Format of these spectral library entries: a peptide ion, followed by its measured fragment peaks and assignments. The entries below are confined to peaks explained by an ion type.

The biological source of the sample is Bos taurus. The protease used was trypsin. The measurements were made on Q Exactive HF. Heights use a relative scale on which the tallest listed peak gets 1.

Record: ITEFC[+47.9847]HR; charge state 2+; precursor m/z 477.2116
pico m/z 74.061, int. 0.026 (T immonium)
pico m/z 84.045, int. 0.047 (E-H2O immonium)
pico m/z 86.097, int. 1.000 (L/I immonium)
pico m/z 102.055, int. 0.059 (E immonium)
pico m/z 110.071, int. 0.075 (H immonium)
pico m/z 112.087, int. 0.018 (R-NH3 immonium)
pico m/z 120.081, int. 0.034 (F immonium)
pico m/z 175.119, int. 0.583 (y1)
pico m/z 187.144, int. 0.271 (a2)
pico m/z 197.129, int. 0.110 (b2-H2O)
pico m/z 203.102, int. 0.076 (TE-CO internal)
pico m/z 213.087, int. 0.035 (TE-H2O internal)
pico m/z 215.139, int. 0.162 (b2)
pico m/z 231.095, int. 0.093 (TE internal)
pico m/z 305.622, int. 0.023 (y4^2)
pico m/z 312.178, int. 0.433 (y2)
pico m/z 326.170, int. 0.056 (b3-H2O)
pico m/z 361.138, int. 0.045 (y5-H2O^2)
pico m/z 420.668, int. 0.062 (y6^2)
pico m/z 463.172, int. 0.112 (y3)
pico m/z 610.239, int. 0.149 (y4)
pico m/z 721.271, int. 0.029 (y5-H2O)
pico m/z 739.283, int. 0.062 (y5)
pico m/z 840.326, int. 0.069 (y6)
Confidence in the match: 90%

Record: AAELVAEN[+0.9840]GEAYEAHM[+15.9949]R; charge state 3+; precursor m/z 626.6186
pico m/z 136.076, int. 0.178 (Y immonium)
pico m/z 143.082, int. 0.867 (b2)
pico m/z 171.114, int. 0.328 (VA internal)
pico m/z 175.119, int. 0.549 (y1)
pico m/z 201.087, int. 0.358 (AE internal)
pico m/z 215.138, int. 0.263 (EL-CO internal)
pico m/z 243.132, int. 0.242 (EL internal)
pico m/z 272.124, int. 1.000 (b3)
pico m/z 385.206, int. 0.476 (b4)
pico m/z 459.207, int. 0.239 (y3)
pico m/z 530.254, int. 0.250 (y4)
pico m/z 540.230, int. 0.324 (y9^2)
pico m/z 565.748, int. 0.239 (y10-CH4SO^2)
pico m/z 597.743, int. 0.449 (y10^2)
pico m/z 653.764, int. 0.290 (y11-NH3^2)
pico m/z 659.296, int. 0.240 (y5)
pico m/z 662.263, int. 0.325 (y11^2)
pico m/z 665.785, int. 0.260 (y12-CH4SO^2)
pico m/z 697.785, int. 0.627 (y12^2)
pico m/z 758.360, int. 0.247 (y6-CH4SO)
pico m/z 822.350, int. 0.243 (y6)
pico m/z 1194.487, int. 0.333 (y10)
Confidence in the match: 90%
Also possible: AAELVAEN[+0.9840]GEAYEAH[+15.9949]MR (5%)